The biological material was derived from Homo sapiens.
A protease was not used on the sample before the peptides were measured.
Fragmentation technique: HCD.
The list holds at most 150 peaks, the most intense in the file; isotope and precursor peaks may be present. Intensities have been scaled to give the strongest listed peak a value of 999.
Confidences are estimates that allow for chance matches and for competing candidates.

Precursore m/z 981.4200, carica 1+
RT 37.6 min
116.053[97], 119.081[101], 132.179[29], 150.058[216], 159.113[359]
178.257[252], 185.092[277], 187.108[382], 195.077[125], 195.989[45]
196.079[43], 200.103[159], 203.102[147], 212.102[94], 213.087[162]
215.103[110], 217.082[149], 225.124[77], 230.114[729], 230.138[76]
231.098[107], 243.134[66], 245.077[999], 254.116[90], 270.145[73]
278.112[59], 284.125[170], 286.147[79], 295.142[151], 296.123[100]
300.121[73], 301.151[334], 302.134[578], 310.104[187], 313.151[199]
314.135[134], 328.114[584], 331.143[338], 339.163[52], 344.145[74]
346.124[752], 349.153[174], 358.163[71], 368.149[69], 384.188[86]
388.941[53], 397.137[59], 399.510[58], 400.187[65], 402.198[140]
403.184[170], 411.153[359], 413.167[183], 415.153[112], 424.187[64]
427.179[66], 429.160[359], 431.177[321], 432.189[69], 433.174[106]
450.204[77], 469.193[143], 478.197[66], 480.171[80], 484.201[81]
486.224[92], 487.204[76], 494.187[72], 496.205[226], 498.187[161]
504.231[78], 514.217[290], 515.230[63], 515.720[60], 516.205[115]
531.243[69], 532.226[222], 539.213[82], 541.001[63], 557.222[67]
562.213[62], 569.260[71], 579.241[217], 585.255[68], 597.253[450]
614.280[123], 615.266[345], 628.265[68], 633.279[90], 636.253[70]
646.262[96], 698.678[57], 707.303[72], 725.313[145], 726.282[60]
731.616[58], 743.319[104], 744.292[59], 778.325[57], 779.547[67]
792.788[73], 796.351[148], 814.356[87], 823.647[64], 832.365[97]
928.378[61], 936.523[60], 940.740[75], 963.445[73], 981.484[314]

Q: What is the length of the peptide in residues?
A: The peptide is 9 residues long.

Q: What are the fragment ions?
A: int DET = 346.12; int DET-H2O = 328.11; b3 = 302.13; b2 = 187.11; a2 = 159.11; b6-H2O = 615.27; y3-H2O = 331.14; int TQA = 301.15; b4 = 431.18; b5-H2O = 514.22; b5 = 532.23; y1 = 150.06; b4-H2O = 413.17; y3 = 349.15; a4 = 403.18; int TTQA = 402.20; y4-NH3 = 433.17; b7-H2O = 743.32; b8 = 832.37; b6 = 633.28; b8-H2O = 814.36; a5 = 504.23; y4 = 450.20; int VDE = 344.15; y4-H2O = 432.19

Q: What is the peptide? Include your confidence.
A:
#1 SVDETTQAM	99%

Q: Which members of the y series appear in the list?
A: y1, y3 and y4.

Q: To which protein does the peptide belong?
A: Splicing factor U2AF 65 kDa subunit (U2AF2, P26368), residues 204 to 212.

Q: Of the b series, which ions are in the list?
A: b2, b3, b4, b5, b6 and b8.